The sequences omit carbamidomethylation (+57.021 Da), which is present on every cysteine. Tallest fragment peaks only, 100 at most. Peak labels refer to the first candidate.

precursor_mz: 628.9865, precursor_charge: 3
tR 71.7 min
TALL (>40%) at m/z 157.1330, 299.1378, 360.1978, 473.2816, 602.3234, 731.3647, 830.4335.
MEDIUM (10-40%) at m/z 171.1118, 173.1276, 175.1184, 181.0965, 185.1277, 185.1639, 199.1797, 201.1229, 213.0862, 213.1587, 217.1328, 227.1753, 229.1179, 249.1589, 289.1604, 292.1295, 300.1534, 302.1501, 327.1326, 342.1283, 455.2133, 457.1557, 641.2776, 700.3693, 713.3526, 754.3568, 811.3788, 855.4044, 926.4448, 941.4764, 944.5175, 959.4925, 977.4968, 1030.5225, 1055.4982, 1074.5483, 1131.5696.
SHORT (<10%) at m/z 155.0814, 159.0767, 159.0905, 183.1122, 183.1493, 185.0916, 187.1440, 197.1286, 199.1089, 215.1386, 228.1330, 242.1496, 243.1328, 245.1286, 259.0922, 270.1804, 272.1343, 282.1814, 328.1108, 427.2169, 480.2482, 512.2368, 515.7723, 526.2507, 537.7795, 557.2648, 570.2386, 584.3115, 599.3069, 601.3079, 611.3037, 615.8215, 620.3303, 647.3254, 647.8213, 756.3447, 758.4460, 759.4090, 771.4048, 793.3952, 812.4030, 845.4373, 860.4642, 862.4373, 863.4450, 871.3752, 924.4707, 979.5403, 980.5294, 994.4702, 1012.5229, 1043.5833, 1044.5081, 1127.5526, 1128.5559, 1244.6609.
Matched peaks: 175.1184 (y(1)+), 289.1604 (y(2)+), 360.1978 (y(3)+), 473.2816 (y(4)+), 602.3234 (y(5)+), 731.3647 (y(6)+), 830.4335 (y(7)+), 977.4968 (y(8)+), 1074.5483 (y(9)+), 537.7795 (y(9)++), 1131.5696 (y(10)+), 1244.6609 (y(11)+), 793.3952 (y(14)++), 185.1277 (b(2)+), 300.1534 (b(3)+), 512.2368 (b(5)+), 641.2776 (b(6)+), 754.3568 (b(7)+), 811.3788 (b(8)+), 1055.4982 (b(10)+), 272.1343 (y(2)-NH3+), 584.3115 (y(5)-H2O+), 713.3526 (y(6)-H2O+), 959.4925 (y(8)-H2O+), 480.2482 (y(8)-H2O++), 157.1330 (a(2)+), 155.0814 (internal-GP), 171.1118 (internal-IG), 185.0916 (internal-DP-CO), 201.1229 (internal-LD-CO), 213.0862 (internal-DP), 215.1386 (internal-EI-CO), 217.1328 (internal-PF-CO), 229.1179 (internal-LD), 243.1328 (internal-EI), 245.1286 (internal-PF), 259.0922 (internal-EE), 302.1501 (internal-GPF), 328.1108 (internal-DPN(deam)), 342.1283 (internal-PN(deam)E), 455.2133 (internal-PN(deam)EI), 457.1557 (internal-DPN(deam)E)
Candidate: ALDPN(deam)EIGPFVEELANR
P(correct): 0.95
Elemental formula: C83H129N21O29
Precursor error: +5.9 ppm
Precursor neutral mass: 1883.938 Da
Residues the ladder does not order: A1-L2, P4-N5

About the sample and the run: Digest: trypsin. Tandem mass spectra were obtained on Orbitrap Fusion Lumos.